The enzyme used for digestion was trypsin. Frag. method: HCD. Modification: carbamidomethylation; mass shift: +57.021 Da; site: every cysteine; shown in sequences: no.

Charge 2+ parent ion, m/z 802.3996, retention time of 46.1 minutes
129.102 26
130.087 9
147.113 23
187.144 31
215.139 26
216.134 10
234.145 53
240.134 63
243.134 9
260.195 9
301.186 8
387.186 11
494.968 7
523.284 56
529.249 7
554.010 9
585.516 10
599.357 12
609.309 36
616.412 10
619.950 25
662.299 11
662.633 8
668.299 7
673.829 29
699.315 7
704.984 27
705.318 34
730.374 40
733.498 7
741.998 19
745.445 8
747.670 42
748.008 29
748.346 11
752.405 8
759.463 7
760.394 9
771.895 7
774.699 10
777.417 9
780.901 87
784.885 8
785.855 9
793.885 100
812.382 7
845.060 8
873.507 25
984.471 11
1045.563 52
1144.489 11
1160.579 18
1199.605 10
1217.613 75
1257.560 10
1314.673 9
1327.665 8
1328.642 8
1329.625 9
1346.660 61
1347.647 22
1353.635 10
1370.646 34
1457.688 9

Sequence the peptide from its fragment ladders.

Neutral precursor mass: 1602.785 Da, from m/z 802.3996 at charge 2+.

From the C-terminus, the y series, with water plus one proton (19.018) as its origin:
y1 147.113: +128.095 = K
y2 234.145: +87.032 = S
y? 616.412: +382.267 = an unresolved gap
y? 745.445: +129.033 = E
y? 873.507: +128.062 = Q
y? 1045.563: +172.056 = a gap, perhaps D + G
y? 1160.579: +115.016 = D
y? 1217.613: +57.034 = G
y? 1346.660: +129.047 = E
What is left from the last y ion to MH+: 257.13 = a gap, perhaps A + W, or E + K, or R + T

From the N-terminus, the b series, with one proton (1.007) as its origin:
b? 387.186: +386.179 = an unresolved gap
b? 1144.489: +757.303 = an unresolved gap
b? 1257.560: +113.071 = L/I
b? 1370.646: +113.086 = L/I
b? 1457.688: +87.042 = S
From the last b ion up to MH+ less water: 128.09 = K

Across the two ladders, b 1144.489 to the complement of y 616.412: 156.10 = R

These singly charged ions give only part of the sequence: <257.13>EGD<172.056>QERLLSK. Any L could be I.

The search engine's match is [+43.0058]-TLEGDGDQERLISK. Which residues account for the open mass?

257.13 = [+43.0058]-TL (calculated 257.138)
172.056 = GD (calculated 172.048)
Total: 1602.785 Da calculated, 1602.785 Da from the precursor.

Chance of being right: 99%
Annotation:
147.113 y1+
234.145 y2+
616.412 y5+
745.445 y6+
873.507 y7+
1045.563 y9+
523.284 y9++
1160.579 y10+
1217.613 y11+
609.309 y11++
1346.660 y12+
673.829 y12++
730.374 y13++
387.186 b3+
1144.489 b10+
1257.560 b11+
1370.646 b12+
1457.688 b13+
129.102 y1-H2O+
130.087 y1-NH3+
216.134 y2-H2O+
1199.605 y11-H2O+
1328.642 y12-H2O+
1329.625 y12-NH3+
240.134 b2-H2O+
1353.635 b12-NH3+
793.885 precursor-NH3++
215.139 internal-LE-CO
243.134 internal-LE